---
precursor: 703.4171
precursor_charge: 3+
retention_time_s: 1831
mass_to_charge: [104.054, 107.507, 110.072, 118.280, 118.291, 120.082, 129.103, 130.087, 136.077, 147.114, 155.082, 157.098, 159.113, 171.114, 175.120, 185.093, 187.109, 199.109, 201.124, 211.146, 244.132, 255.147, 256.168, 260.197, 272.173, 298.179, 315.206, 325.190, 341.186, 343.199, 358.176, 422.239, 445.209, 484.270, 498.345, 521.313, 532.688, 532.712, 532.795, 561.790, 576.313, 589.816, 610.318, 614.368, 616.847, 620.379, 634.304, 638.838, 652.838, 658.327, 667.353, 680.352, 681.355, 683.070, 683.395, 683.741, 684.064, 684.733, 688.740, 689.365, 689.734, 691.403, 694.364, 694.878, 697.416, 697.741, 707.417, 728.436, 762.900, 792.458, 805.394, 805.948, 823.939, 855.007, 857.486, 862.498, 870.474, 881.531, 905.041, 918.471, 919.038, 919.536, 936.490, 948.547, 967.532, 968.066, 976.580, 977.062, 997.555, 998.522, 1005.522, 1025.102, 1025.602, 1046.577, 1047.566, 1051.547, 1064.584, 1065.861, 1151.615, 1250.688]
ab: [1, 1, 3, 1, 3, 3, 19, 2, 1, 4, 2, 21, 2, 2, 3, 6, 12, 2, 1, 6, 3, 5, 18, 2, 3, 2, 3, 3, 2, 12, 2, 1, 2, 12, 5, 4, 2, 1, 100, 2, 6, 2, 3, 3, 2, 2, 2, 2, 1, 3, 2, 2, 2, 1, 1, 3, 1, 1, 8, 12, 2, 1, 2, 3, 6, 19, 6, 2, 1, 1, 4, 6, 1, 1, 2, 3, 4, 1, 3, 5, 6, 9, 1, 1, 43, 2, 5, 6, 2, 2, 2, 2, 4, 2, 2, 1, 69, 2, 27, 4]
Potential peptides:
  RGSVLTPLGTLRETELLPR - high
Mods: none | Calculated mass: 2107.2113 Da | Precursor mass error: +8.6 ppm | Bond coverage: 10 of 18 | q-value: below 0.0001 | Taxon: Acididesulfobacillus acetoxydans
Fragment ions: 175.12 [y1], 255.15 [y2-NH3], 272.17 [y2], 498.35 [y4], 614.37 [b6], 697.42 [precursor-H2O+++], 697.74 [precursor-NH3+++], 728.44 [y6], 805.95 [b15++], 855.01 [y15++], 857.49 [y7], 862.50 [b16++], 881.53 [b9], 919.04 [b17++], 919.54 [b17++ isotope], 968.07 [y18-NH3++], 976.58 [y18++]
Likely also present: GVVSPPYSVNFLK, 2+, precursor 703.89. Ions: 147.11 [y1], 157.10 [b2], 256.17 [b3], 260.20 [y2], 343.20 [b4], 521.31 [y4], 620.38 [y5], 707.42 [y6], 870.47 [y7], 967.53 [y8], 1064.58 [y9], 1151.62 [y10], 1250.69 [y11]

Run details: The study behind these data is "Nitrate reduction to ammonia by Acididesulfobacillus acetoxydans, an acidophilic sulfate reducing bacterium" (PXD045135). Material from Acididesulfobacillus acetoxydans was analysed. The digest was prepared with trypsin. The spectra come from Orbitrap Exploris 480, and fragmentation was by HCD.